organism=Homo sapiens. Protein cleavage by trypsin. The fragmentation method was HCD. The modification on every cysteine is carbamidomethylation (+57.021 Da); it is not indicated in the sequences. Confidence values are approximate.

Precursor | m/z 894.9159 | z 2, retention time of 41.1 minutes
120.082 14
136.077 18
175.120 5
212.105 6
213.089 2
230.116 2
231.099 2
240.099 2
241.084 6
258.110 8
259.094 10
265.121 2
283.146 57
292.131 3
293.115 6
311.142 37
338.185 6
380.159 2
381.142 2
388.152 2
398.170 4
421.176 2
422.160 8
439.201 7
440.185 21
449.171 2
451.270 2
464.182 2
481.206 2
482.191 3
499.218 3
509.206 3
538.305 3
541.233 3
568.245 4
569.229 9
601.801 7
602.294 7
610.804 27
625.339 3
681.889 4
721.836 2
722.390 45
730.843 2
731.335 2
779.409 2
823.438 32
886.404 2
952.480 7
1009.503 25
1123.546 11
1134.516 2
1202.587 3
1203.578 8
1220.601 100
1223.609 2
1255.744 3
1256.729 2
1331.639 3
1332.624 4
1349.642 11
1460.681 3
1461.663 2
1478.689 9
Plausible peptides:
1. FYQ(deam)EPNGETPSSLYR (confidence 99%)
Elemental formula: C80H113N19O28 | Monoisotopic mass: 1787.8002 Da | Mass error: +9.5 ppm | Matched intensity: 90% | Protein match: THO complex subunit 2 (THOC2, Q8NI27) | Protein positions: 254-268 | Residues whose order the peaks leave open: F1-Y2
Fragment assignments: 120.082 Imm-F, 136.077 Imm-Y, 175.120 y1, 212.105 internal PN, 213.089 internal ET-H2O, 231.099 internal ET, 241.084 internal Q(deam)E-H2O, 259.094 internal Q(deam)E, 265.121 internal YQ(deam)-CO, 283.146 a2, 293.115 internal YQ(deam), 311.142 b2, 338.185 y2, 398.170 internal EPNG, 422.160 internal YQ(deam)E, 440.185 b3, 451.270 y3, 499.218 internal PNGET, 538.305 y4, 541.233 a4, 569.229 b4, 601.801 y11-H2O^2, 602.294 y11-NH3^2, 610.804 y11^2, 625.339 y5, 722.390 y6, 730.843 y13-H2O^2, 731.335 y13-NH3^2, 823.438 y7, 886.404 precursor-NH3^2, 952.480 y8, 1009.503 y9, 1123.546 y10, 1202.587 y11-H2O, 1203.578 y11-NH3, 1220.601 y11, 1331.639 y12-H2O, 1332.624 y12-NH3, 1349.642 y12, 1460.681 y13-H2O, 1461.663 y13-NH3, 1478.689 y13